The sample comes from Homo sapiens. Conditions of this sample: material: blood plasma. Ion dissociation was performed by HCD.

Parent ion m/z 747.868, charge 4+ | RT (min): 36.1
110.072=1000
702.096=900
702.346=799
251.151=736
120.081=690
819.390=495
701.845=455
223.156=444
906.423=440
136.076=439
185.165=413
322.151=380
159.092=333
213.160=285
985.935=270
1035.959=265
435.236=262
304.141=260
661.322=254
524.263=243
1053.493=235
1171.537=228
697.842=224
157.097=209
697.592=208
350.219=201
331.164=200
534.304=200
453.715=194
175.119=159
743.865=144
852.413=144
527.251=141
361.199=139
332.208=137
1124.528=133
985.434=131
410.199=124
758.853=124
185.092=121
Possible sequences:
* SPHLVLSALTSDNHGATYAFSGTHYWR: near certain
Modifications: none
Chemical formula: C135H194N38O40
Intensity explained: 93%
Protein match: Hemopexin (HPX, P02790)
Taxon: Homo sapiens
Precursor neutral mass: 2987.443 Da
Stretches of unproven order: S1-P2, S7-L9, S11-H14, G15-Y18, G22-T23
Peaks accounted for:
m/z 110.072: Imm-H
m/z 120.081: Imm-F
m/z 136.076: Imm-Y
m/z 157.097: a2+
m/z 159.092: Imm-W
m/z 175.119: y1+
m/z 185.092: b2+
m/z 185.165: int LV-CO
m/z 213.160: int LV
m/z 223.156: int HL-CO
m/z 251.151: int HL
m/z 304.141: b3-H2O+
m/z 322.151: b3+
m/z 331.164: y4++
m/z 350.219: int HLV
m/z 361.199: y2+
m/z 410.199: y6++
m/z 435.236: b4+
m/z 453.715: y7++
m/z 524.263: y3+
m/z 527.251: y8++
m/z 534.304: b5+
m/z 661.322: y4+
m/z 701.845: y25++++
m/z 702.096: y25++++ M+1
m/z 702.346: y25++++ M+2
m/z 758.853: y13++
m/z 819.390: y6+
m/z 906.423: y7+
m/z 985.434: y17++
m/z 985.935: y17++ M+1
m/z 1035.959: y18++
m/z 1053.493: y8+
m/z 1124.528: y9+
m/z 1171.537: y21++